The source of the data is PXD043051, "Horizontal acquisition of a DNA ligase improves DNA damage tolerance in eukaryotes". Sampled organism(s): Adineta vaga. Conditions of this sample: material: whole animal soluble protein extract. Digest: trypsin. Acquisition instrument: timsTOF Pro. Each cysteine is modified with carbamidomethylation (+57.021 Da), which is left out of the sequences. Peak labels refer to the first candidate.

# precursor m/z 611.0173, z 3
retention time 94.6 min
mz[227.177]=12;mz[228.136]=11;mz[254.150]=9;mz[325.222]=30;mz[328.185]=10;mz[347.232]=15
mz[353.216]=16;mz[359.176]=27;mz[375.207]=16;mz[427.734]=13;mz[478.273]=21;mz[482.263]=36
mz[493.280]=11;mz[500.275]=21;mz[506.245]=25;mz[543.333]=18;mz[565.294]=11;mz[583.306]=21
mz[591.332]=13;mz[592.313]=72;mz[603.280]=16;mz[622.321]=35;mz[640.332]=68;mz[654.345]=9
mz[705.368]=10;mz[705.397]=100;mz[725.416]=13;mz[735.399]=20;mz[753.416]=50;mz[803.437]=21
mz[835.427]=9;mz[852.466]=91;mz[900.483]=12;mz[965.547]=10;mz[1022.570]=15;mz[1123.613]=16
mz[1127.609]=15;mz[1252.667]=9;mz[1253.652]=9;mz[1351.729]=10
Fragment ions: 347.232: y3 +ISK; 478.273: y4 +M; 592.313: y5 +N; 705.397: y6 +I; 852.466: y7 +F; 965.547: y8 +L; 1022.570: y9 +G; 1123.613: y10 +T; 1252.667: y11 +E; 1351.729: y12 +V; 227.177: b2 +LI; 835.427: y7-17; 228.136: internal IN; 254.150: internal PGV; 328.185: internal VVE; 353.216: internal PGVV; 359.176: internal INM; 482.263: internal PGVVE; 506.245: internal FINM; 583.306: internal PGVVET
Call: LIPGVVETGLFINMISK
Match probability: 99%
Also possible: nothing close
Modified residues: none
Formula: C85H143N19O23S
Theoretical neutral mass: 1830.0325 Da
Precursor error: -1.3 ppm
Explained intensity: 56%
Cleavages seen: 11 of 16
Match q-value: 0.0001
Stretches of unproven order: P3-V5, I15-K17